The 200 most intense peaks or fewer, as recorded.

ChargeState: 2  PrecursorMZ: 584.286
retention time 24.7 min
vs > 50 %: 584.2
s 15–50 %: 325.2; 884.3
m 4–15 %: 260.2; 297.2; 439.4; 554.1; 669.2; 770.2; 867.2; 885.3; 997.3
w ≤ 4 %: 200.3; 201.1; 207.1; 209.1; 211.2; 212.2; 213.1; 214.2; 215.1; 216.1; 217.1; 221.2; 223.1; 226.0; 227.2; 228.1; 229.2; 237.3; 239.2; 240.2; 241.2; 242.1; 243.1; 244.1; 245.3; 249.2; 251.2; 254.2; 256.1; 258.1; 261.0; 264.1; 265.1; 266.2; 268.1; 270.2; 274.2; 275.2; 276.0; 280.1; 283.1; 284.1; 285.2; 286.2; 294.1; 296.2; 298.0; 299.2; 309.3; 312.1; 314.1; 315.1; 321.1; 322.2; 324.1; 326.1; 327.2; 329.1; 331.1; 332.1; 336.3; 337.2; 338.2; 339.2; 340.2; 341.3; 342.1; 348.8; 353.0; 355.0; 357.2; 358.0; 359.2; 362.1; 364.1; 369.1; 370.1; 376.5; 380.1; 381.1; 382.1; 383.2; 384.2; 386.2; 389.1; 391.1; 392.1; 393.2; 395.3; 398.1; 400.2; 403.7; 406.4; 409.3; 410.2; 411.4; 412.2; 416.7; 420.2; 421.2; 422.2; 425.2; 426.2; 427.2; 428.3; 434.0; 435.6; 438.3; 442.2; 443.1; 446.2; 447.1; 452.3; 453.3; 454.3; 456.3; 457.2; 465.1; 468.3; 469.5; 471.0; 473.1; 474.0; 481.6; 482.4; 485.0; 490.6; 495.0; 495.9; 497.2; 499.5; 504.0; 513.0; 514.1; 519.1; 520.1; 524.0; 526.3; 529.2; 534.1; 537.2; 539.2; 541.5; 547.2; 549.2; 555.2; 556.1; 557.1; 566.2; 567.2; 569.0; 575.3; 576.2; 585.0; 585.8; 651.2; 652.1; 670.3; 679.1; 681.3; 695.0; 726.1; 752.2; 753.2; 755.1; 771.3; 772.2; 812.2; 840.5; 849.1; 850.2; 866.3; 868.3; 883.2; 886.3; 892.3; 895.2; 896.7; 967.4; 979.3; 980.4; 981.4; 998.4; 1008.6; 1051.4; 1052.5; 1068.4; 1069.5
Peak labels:
y2 +YR: 338.2
y4 +DT: 554.1
y5 +D: 669.2
y6 +T: 770.2
y7 +N: 884.3
y8 +I: 997.3
y9 +A: 1068.4
b3 +VAI: 284.1
b4 +N: 398.1
y2-NH3: 321.1
y3-H2O: 421.2
y6-H2O: 752.2
y7-H2O: 866.3
y7-NH3: 867.2
y8-H2O: 979.3
y8-NH3: 980.4
y9-NH3: 1051.4
b4-NH3: 381.1
b8-H2O: 812.2
a4: 370.1
y4 iso1: 555.2
y5 iso1: 670.3
y6-H2O iso1: 753.2
y6 iso1: 771.3
y7-NH3 iso1: 868.3
y7 iso1: 885.3
y8-NH3 iso1: 981.4
y8 iso1: 998.4
y9-NH3 iso1: 1052.5
y9 iso1: 1069.5
Peptide: VAINTDDTYR, very high, 99%
Modified residues: none | Elemental formula: C49H78N14O19 | Share of listed intensity explained: 25% | Bond coverage: 7 of 9 | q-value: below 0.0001 | Source protein: Trifunctional nucleotide phosphoesterase protein YfkN (yfkN, O34313)

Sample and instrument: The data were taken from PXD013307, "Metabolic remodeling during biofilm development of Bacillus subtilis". Sample source (organism): Bacillus subtilis subsp. subtilis NCIB 3610 = ATCC 6051 = DSM 10. Sample details: strain: NCIB 3610; material: pellicle biofilm cells; time: 28 h. The peptides result from digestion with trypsin. Fragmentation by HCD. Expect fragment mass errors of up to 0.5 m/z.